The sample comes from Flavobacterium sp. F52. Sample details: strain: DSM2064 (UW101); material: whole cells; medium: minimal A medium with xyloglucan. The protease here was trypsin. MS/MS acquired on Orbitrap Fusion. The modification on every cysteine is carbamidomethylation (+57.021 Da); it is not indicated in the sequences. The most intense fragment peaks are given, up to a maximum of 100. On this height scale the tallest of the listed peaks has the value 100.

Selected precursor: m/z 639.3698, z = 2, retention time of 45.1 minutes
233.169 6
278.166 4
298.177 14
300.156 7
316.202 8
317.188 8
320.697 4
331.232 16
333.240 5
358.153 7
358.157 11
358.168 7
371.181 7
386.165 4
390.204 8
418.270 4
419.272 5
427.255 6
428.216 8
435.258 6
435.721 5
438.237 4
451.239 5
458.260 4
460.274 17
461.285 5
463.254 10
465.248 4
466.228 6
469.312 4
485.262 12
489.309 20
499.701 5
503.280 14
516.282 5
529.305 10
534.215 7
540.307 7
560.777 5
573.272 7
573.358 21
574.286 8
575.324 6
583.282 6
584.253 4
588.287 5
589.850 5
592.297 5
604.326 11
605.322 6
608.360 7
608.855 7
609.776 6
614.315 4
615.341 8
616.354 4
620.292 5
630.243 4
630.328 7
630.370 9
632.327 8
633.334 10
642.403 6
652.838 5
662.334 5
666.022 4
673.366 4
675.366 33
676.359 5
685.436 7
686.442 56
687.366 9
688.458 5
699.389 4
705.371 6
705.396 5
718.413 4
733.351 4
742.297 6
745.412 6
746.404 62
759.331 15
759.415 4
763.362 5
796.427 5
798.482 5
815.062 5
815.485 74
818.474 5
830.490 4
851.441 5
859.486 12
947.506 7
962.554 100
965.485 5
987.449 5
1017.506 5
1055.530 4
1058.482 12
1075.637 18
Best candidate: TTLFELLEIAK
Estimated probability: 99%
Competing matches: -
Monoisotopic mass: 1276.7279 Da
Explained intensity: 40%
Backbone bonds with an ion: 7 of 10
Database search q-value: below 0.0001
Observed mass: 1276.725 Da
Order taken from the database: I9-K11
Matched peaks: 331.232 -> y3, 460.274 -> y4, 573.358 -> y5, 686.442 -> y6, 815.485 -> y7, 962.554 -> y8, 1075.637 -> y9, 463.254 -> b4, 592.297 -> b5, 947.506 -> b8, 298.177 -> b3-H2O, 574.286 -> b5-H2O, 687.366 -> b6-H2O, 435.258 -> a4, 630.370 -> precursor-H2O^2, 390.204 -> LFE internal, 427.255 -> LEIA internal, 485.262 -> ELLE internal